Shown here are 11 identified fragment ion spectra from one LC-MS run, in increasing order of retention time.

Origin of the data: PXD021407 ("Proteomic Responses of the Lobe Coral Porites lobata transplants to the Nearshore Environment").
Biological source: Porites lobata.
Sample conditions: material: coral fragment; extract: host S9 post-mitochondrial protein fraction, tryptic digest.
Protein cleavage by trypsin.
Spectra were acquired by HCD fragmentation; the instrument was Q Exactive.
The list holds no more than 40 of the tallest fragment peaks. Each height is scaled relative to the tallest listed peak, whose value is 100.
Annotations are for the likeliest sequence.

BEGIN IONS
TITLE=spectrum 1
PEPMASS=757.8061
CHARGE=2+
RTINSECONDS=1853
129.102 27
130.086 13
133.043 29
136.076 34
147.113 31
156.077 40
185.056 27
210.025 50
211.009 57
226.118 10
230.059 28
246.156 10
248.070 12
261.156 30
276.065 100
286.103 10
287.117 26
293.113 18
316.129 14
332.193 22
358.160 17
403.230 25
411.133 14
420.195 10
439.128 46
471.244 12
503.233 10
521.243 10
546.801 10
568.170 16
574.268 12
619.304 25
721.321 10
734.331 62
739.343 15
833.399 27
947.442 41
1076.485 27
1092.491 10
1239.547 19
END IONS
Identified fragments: 147.113: y1, 261.156: y2, 332.193: y3, 403.230: y4, 619.304: y6, 734.331: y7, 833.399: y8, 947.442: y9, 1076.485: y10, 1239.547: y11, 276.065: b2, 439.128: b3, 568.170: b4, 129.102: y1-H2O, 130.086: y1-NH3, 133.043: a1, 248.070: a2, 411.133: a3, 293.113: YE internal, 136.076: imm(Y)
Peptide matches: {"C(+57.02)DYENVDSEAANK": "99%"}
Calculated monoisotopic mass: 1513.5991 Da
Matched intensity: 61%
Protein: phosphoglucomutase (alpha-D-glucose-1,6-bisphosphate-dependent) (PLOB_00037735, A0ABN8P624)
Position in protein: 429-441
Species: Porites lobata

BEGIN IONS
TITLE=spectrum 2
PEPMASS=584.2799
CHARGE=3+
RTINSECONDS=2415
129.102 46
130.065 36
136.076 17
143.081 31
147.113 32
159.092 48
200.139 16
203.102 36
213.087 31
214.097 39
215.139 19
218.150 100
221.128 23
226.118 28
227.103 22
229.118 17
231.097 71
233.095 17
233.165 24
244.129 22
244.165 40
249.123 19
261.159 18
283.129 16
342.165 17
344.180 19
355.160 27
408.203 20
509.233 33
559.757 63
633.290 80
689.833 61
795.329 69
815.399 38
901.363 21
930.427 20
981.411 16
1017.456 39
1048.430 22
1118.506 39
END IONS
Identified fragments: 147.113: y1, 1017.456: y10, 509.233: y10++, 1118.506: y11, 559.757: y11++, 633.290: y12++, 689.833: y13++, 143.081: b2, 244.129: b3, 129.102: y1-H2O, 226.118: b3-H2O, 355.160: b4-H2O, 344.180: TEL internal
Peptide matches: {"AATELFTTDGGDRPDGK": "99%"}
Calculated monoisotopic mass: 1749.8170 Da
Matched intensity: 39%
Protein: VWFA domain-containing protein (PLOB_00012443, A0ABN8NHK5)
Position in protein: 165-181
Species: Porites lobata

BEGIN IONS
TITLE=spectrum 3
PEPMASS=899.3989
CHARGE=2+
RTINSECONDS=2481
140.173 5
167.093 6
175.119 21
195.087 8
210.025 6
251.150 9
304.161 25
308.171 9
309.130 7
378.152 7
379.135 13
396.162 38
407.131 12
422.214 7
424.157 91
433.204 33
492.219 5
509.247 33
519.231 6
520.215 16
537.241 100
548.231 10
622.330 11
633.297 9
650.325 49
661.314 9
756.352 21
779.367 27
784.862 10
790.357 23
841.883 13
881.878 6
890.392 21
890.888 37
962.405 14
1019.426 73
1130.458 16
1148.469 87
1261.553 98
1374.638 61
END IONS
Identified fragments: 175.119: y1, 304.161: y2, 433.204: y3, 548.231: y4, 661.314: y5, 790.357: y6, 962.405: y8, 1019.426: y9, 1148.469: y10, 1261.553: y11, 1374.638: y12, 756.352: y13++, 784.862: y14++, 841.883: y15++, 424.157: b4, 537.241: b5, 650.325: b6, 779.367: b7, 1130.458: y10-H2O, 407.131: b4-NH3, 519.231: b5-H2O, 520.215: b5-NH3, 633.297: b6-NH3, 396.162: a4, 509.247: a5, 622.330: a6, 890.392: prec-H2O++, 890.888: prec-NH3++, 167.093: GH-CO internal, 195.087: GH internal, 251.150: HL internal, 308.171: GHL internal, 309.130: NGH internal, 422.214: NGHL internal
Peptide matches: {"DNGHLIEGGDEIDEER": "99%"}
Calculated monoisotopic mass: 1796.7813 Da
Matched intensity: 96%
Protein: Fascin-like domain-containing protein (PLOB_00005541, A0ABN8QFW9)
Position in protein: 362-377
Species: Porites lobata

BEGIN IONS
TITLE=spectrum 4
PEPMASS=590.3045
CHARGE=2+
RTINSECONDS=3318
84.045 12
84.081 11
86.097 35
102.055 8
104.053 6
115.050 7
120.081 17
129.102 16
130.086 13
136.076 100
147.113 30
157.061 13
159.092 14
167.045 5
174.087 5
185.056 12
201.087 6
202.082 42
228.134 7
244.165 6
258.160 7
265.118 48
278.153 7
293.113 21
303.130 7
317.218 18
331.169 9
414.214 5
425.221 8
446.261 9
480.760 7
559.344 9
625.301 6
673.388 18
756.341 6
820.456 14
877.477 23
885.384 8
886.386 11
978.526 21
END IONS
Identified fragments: 147.113: y1, 317.218: y3, 446.261: y4, 559.344: y5, 673.388: y6, 820.456: y7, 877.477: y8, 978.526: y9, 202.082: b2, 303.130: b3, 129.102: y1-H2O, 130.086: y1-NH3, 480.760: y9-H2O++, 185.056: b2-NH3, 174.087: a2, 228.134: NL internal, 84.045: imm(E-H2O), 84.081: imm(K-NH3), 86.097: imm(L/I), 102.055: imm(E), 120.081: imm(F)
Peptide matches: {"SNTGFNLEGLK": "99%"}
Calculated monoisotopic mass: 1178.5932 Da
Matched intensity: 53%
Protein: Transferrin-like domain-containing protein (PLOB_00008571, A0ABN8NAB6)
Position in protein: 108-118
Species: Porites lobata

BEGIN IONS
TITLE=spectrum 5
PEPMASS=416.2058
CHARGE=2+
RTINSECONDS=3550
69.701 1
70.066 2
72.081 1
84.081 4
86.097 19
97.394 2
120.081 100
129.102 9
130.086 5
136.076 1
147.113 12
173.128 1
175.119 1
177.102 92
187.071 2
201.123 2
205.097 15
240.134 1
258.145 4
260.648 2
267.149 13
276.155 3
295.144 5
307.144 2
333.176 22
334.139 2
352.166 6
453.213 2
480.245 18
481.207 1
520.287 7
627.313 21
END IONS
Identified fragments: 147.113: y1, 276.155: y2, 333.176: y3, 480.245: y4, 627.313: y5, 205.097: b2, 352.166: b3, 129.102: y1-H2O, 130.086: y1-NH3, 258.145: y2-H2O, 177.102: a2, 187.071: GE internal, 267.149: FF-CO internal, 295.144: FF internal, 334.139: FGE internal, 481.207: FFGE internal, 84.081: imm(K-NH3), 120.081: imm(F)
Peptide matches: {"GFFFGEK": "99%"}
Calculated monoisotopic mass: 830.3963 Da
Matched intensity: 88%
Protein: Glutathione S-transferase (PLOB_00001226, A0ABN8Q4R4)
Position in protein: 150-156
Species: Porites lobata

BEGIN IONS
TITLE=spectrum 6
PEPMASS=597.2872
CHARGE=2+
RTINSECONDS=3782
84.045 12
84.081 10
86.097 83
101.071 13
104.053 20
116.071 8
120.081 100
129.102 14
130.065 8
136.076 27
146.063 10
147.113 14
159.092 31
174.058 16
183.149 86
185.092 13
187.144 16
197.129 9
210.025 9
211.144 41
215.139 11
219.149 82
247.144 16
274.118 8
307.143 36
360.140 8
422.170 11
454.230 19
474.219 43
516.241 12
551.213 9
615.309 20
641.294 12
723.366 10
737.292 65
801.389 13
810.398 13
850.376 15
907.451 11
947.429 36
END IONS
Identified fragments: 147.113: y1, 307.143: y2, 422.170: y3, 551.213: y4, 737.292: y5, 850.376: y6, 947.429: y7, 474.219: y7++, 247.144: b2, 129.102: y1-H2O, 219.149: a2, 183.149: PI-CO internal, 197.129: VP internal, 211.144: PI internal, 641.294: PIWED internal, 84.045: imm(E-H2O), 84.081: imm(K-NH3), 86.097: imm(L/I), 120.081: imm(F), 159.092: imm(W)
Peptide matches: {"FVPIWEDC(+57.02)K": "99%"}
Calculated monoisotopic mass: 1192.5587 Da
Matched intensity: 73%
Protein: Alanine--glyoxylate aminotransferase 2, mitochondrial (PLOB_00035440, A0ABN8N0H4)
Position in protein: 530-538
Species: Porites lobata

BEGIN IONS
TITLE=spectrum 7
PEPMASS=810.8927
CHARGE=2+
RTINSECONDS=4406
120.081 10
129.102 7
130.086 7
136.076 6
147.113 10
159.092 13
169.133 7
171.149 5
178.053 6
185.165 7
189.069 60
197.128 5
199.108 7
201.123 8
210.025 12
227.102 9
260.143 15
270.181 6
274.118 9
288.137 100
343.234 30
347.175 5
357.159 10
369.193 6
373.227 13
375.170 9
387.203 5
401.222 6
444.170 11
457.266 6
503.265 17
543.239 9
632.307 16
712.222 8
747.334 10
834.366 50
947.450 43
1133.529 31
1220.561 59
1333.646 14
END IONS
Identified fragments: 147.113: y1, 343.234: y3, 503.265: y4, 632.307: y5, 747.334: y6, 834.366: y7, 947.450: y8, 1133.529: y9, 1220.561: y10, 1333.646: y11, 189.069: b2, 288.137: b3, 401.222: b4, 129.102: y1-H2O, 130.086: y1-NH3, 260.143: a3, 373.227: a4, 169.133: PV-CO internal, 197.128: PV internal, 201.123: IS internal, 270.181: GVI internal, 274.118: SW internal, 357.159: C(+57.02)PV internal, 369.193: ISW-H2O internal, 387.203: ISW internal, 159.092: imm(W)
Peptide matches: {"MGVISWISDEC(+57.02)PVK": "99%"}
Calculated monoisotopic mass: 1619.7688 Da
Matched intensity: 83%
Protein: ADF-H domain-containing protein (PLOB_00042993, A0ABN8N3I1)
Position in protein: 96-109
Species: Porites lobata

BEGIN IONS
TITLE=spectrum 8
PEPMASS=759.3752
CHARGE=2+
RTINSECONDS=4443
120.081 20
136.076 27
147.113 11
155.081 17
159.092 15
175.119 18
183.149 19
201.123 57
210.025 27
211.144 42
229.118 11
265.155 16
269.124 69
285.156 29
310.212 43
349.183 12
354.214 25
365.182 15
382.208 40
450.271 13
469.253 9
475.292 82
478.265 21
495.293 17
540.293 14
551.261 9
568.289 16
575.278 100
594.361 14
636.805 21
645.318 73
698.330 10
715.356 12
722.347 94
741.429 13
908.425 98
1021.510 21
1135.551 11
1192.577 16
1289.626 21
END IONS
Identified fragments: 175.119: y1, 349.183: y3, 575.278: y5, 722.347: y6, 908.425: y7, 1021.510: y8, 1135.551: y9, 1192.577: y10, 1289.626: y11, 645.318: y11++, 229.118: b2, 636.805: y11-NH3++, 365.182: b4-H2O, 201.123: a2, 155.081: PG internal, 183.149: LP-CO internal, 211.144: LP internal, 269.124: PGN internal, 285.156: GNL internal, 382.208: LPGN internal, 568.289: PGNLW internal, 715.356: PGNLWF internal, 120.081: imm(F), 159.092: imm(W)
Peptide matches: {"DLPGNLWFPESSR": "99%"}
Calculated monoisotopic mass: 1516.7310 Da
Matched intensity: 71%
Protein: NTR domain-containing protein (PLOB_00000669, A0ABN8N6Q1)
Position in protein: 308-320
Species: Porites lobata

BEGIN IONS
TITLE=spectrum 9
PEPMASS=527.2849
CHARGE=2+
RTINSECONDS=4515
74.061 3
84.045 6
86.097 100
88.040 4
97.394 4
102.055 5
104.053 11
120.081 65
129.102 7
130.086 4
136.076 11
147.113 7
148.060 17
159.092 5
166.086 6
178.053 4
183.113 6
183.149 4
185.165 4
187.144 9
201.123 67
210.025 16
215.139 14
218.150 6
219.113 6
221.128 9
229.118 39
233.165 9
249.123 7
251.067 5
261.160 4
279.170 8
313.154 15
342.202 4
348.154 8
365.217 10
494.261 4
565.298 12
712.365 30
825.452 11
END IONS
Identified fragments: 147.113: y1, 218.150: y2, 365.217: y3, 494.261: y4, 565.298: y5, 712.365: y6, 825.452: y7, 229.118: b2, 342.202: b3, 129.102: y1-H2O, 130.086: y1-NH3, 88.040: a1, 201.123: a2, 219.113: FA internal, 233.165: IF-CO internal, 261.160: IF internal, 348.154: FAE internal, 84.045: imm(E-H2O), 86.097: imm(L/I), 102.055: imm(E), 120.081: imm(F)
Peptide matches: {"DLIFAEFAK": "99%"}
Calculated monoisotopic mass: 1052.5542 Da
Matched intensity: 72%
Protein: VWFA domain-containing protein (PLOB_00034563, A0ABN8S928)
Position in protein: 227-235
Species: Porites lobata

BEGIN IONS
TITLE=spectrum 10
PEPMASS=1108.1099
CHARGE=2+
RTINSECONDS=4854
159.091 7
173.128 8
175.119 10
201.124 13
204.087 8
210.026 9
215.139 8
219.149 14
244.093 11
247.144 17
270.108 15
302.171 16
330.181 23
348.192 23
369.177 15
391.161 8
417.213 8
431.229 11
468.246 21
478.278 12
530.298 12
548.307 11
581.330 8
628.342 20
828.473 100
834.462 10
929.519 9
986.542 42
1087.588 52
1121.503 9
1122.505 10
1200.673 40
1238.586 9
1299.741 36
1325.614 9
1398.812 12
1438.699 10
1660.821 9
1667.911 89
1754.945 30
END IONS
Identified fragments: 175.119: y1, 478.278: y4, 828.473: y8, 929.519: y9, 986.542: y10, 1087.588: y11, 1200.673: y12, 1299.741: y13, 1398.812: y14, 1667.911: y17, 834.462: y17++, 1754.945: y18, 247.144: b2, 348.192: b3, 548.307: b5, 330.181: b3-H2O, 530.298: b5-H2O, 219.149: a2, 173.128: VT-CO internal, 201.124: VT internal, 215.139: TL internal, 270.108: PGD internal, 302.171: TLS internal, 369.177: PGDV internal, 468.246: PGDVV internal, 581.330: PGDVVI internal
Peptide matches: {"FVTLSPGDVVITGTPPGVGVFR": "99%"}
Calculated monoisotopic mass: 2214.2049 Da
Matched intensity: 82%
Protein: Fumarylacetoacetase-like C-terminal domain-containing protein (PLOB_00030494, A0ABN8NVJ8)
Position in protein: 263-284
Species: Porites lobata

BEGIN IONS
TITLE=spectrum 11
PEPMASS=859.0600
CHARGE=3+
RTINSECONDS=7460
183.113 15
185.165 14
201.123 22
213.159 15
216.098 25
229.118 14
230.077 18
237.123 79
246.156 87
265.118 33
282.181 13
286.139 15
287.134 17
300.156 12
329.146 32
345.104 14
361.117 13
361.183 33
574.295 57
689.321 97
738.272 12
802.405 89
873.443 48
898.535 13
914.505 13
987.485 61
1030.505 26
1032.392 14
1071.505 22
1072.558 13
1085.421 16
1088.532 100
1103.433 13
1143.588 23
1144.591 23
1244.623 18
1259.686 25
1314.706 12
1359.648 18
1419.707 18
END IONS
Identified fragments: 246.156: y2, 361.183: y3, 574.295: y5, 689.321: y6, 802.405: y7, 873.443: y8, 987.485: y9, 1088.532: y10, 1244.623: y12, 1359.648: y13, 265.118: b2, 1032.392: b8, 1103.433: b9, 1071.505: y10-NH3, 738.272: b6-H2O, 1085.421: b9-H2O, 237.123: a2, 183.113: VT-H2O internal, 201.123: VT internal, 216.098: TN internal, 229.118: LD internal, 230.077: ND internal, 286.139: LDG internal, 287.134: TNA internal, 300.156: ALD internal, 329.146: DNV internal, 345.104: NDD internal
Peptide matches: {"TYNDDFFEALDGVTNALDNVDAR": "99%"}
Calculated monoisotopic mass: 2574.1510 Da
Matched intensity: 82%
Protein: E1 ubiquitin-activating enzyme (PLOB_00023557, A0ABN8NMJ7)
Position in protein: 257-279
Species: Porites lobata